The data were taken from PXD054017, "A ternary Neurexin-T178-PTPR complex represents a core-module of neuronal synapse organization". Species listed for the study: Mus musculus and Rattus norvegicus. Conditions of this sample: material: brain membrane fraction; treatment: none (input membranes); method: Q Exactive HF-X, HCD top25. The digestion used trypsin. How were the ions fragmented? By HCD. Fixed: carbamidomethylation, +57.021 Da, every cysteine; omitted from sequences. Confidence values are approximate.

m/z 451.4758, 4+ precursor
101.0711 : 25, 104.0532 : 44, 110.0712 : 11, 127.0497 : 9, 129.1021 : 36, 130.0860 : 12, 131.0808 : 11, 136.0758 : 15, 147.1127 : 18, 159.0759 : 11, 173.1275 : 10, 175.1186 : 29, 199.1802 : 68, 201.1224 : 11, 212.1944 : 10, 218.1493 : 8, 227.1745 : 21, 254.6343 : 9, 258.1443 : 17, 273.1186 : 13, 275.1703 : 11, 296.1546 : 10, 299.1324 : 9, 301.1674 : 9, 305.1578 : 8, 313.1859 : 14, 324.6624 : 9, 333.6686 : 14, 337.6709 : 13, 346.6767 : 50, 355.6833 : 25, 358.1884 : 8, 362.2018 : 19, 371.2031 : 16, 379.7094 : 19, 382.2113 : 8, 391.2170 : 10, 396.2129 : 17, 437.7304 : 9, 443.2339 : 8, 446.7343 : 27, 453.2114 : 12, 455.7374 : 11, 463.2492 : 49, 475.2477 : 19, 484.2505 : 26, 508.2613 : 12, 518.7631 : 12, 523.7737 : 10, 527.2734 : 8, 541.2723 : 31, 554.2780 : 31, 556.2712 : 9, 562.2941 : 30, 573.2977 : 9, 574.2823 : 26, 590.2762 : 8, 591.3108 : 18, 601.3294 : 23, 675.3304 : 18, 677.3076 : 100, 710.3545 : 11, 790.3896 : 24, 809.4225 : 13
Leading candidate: RVDHTTVTGNMQTSQK, 99%
Modifications: none; Formula: C72H123N25O27S; Calculated monoisotopic mass: 1801.8741 Da; Mass error: -0.0 ppm; Intensity explained: 53%; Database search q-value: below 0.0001; Observed mass: 1801.874 Da; Residues the ladder does not order: R1-D3
Assigned peaks:
| m/z | ion |
|---|---|
| 101.07 | Q immonium |
| 104.05 | M immonium |
| 110.07 | H immonium |
| 129.10 | y1-H2O |
| 130.09 | y1-NH3 |
| 131.08 | int(TG-CO) |
| 147.11 | y1 |
| 159.08 | int(TG) |
| 173.13 | int(TV-CO) |
| 201.12 | int(TV) |
| 254.63 | b4 2+ |
| 258.14 | y2-NH3 |
| 273.12 | int(TGN) |
| 275.17 | y2 |
| 296.15 | y5 2+ |
| 305.16 | b5 2+ |
| 346.68 | b6-H2O 2+ |
| 355.68 | b6 2+ |
| 362.20 | y3 |
| 371.20 | b3 |
| 396.21 | b7-H2O 2+ |
| 446.73 | b8-H2O 2+ |
| 453.21 | int(VDHT) |
| 455.74 | b8 2+ |
| 463.25 | y4 |
| 475.25 | b9-H2O 2+ |
| 484.25 | b9 2+ |
| 508.26 | b4 |
| 541.27 | b10 2+ |
| 573.30 | y5-H2O |
| 574.28 | y5-NH3 |
| 591.31 | y5 |
| 710.35 | b6 |
| 809.42 | b7 |